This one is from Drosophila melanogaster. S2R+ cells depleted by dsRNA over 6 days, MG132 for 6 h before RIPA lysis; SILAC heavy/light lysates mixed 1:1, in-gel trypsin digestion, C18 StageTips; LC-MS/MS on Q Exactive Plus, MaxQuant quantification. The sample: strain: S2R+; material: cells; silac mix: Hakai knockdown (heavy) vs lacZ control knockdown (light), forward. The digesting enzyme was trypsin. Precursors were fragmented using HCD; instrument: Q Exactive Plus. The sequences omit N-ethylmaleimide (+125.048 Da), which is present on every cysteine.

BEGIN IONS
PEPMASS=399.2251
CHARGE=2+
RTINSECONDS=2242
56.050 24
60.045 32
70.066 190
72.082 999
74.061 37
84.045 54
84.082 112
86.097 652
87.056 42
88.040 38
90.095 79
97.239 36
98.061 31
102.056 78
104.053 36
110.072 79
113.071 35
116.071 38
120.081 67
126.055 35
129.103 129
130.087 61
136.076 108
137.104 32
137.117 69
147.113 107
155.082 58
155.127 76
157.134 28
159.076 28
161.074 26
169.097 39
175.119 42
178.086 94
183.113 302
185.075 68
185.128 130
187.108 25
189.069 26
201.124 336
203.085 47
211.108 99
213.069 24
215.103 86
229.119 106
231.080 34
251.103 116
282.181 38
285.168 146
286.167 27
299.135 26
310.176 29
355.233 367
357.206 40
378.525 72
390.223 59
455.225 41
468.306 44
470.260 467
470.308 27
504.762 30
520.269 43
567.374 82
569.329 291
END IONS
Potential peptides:
1) EVVDGLR[Label:13C(6)15N(4)] | 0.90
Protein match: Protein male-specific lethal-3 (msl-3, P50536) | Protein positions: 286-292 | Neutral mass: 796.436 Da
Labelled peaks: 72.08 Imm-V; 86.10 Imm-L/I; 470.26 y4; 355.23 y3; 201.12 a2; 569.33 y5; 285.17 y5++; 185.13 y1; 229.12 b2; 211.11 b2-H2O; 215.10 internal VD; 102.06 a1; 390.22 precursor-H2O++; 84.05 Imm-E-H2O; 88.04 Imm-D; 310.18 b3-H2O; 187.11 internal VD-CO